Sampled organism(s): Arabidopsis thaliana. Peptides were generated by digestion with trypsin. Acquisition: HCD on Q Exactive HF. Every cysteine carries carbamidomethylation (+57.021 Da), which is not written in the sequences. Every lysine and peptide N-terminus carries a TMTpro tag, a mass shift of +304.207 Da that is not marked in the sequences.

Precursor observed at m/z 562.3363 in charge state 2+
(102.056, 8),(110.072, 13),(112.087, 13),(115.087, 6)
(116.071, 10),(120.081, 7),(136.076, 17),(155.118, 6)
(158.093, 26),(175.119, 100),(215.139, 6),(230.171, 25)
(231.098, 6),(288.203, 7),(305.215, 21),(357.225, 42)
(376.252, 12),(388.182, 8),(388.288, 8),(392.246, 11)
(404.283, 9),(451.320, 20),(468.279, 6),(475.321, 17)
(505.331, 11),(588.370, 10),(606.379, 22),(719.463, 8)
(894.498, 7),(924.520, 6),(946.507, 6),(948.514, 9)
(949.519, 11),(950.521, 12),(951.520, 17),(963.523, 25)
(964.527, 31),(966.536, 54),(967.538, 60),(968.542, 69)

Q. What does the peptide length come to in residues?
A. 7 residues long.

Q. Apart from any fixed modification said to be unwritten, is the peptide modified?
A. The answer is no.

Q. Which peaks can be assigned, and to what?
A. y1 +R (175.119) | b1 +S (392.246) | b2 +L (505.331) | b3 +T (606.379) | b4 +L (719.463) | y1-NH3 (158.093) | y3-NH3 (388.182) | b3-H2O (588.370) | E immonium (102.056) | R-NH3 immonium (112.087) | whole tag (305.215)

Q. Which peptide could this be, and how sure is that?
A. SLTLTER (95%)

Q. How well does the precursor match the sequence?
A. Computed m/z 562.3357, giving +1.0 ppm error.